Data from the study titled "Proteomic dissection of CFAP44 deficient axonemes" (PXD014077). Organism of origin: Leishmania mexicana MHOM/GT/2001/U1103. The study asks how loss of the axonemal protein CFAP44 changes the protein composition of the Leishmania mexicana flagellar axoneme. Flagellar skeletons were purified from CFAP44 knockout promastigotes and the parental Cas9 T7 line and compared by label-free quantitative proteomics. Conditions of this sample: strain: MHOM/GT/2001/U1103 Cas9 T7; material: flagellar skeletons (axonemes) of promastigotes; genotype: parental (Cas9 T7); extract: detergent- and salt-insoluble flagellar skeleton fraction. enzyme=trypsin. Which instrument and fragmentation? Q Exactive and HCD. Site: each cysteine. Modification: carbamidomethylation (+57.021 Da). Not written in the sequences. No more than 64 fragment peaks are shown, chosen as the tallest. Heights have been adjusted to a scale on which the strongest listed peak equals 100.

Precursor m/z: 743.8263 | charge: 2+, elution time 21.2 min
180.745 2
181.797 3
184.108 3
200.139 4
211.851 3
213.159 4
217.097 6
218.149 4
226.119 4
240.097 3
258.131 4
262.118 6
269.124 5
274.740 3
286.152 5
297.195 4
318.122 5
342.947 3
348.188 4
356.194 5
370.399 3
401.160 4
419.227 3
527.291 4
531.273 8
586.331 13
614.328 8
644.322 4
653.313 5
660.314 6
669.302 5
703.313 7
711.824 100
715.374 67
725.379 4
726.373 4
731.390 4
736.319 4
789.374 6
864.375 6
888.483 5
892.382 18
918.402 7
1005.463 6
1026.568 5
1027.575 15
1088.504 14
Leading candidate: FNSREEELM[+15.9949]CR
ID confidence: 90%
Mods: oxidation on M9
Elemental formula: C59H95N19O22S2
Theoretical neutral mass: 1485.6340 Da
Precursor mass error: +2.7 ppm
Intensity explained: 41%
Protein: T-complex protein 1 subunit gamma (LMXM_23_1220, E9AWE0)
Location: 164-174
Observed mass: 1485.638 Da
Residues the ladder does not order: F1-N2, S3-E7, M9-R11
Explained peaks: 262.118 -> b2, 318.122 -> y2-NH3, 531.273 -> y4-CH4SO, 660.314 -> y5-CH4SO, 711.824 -> p-CH4SO^2, 892.382 -> b7, 918.402 -> y7-CH4SO, 1005.463 -> b8, 1088.504 -> b9-CH4SO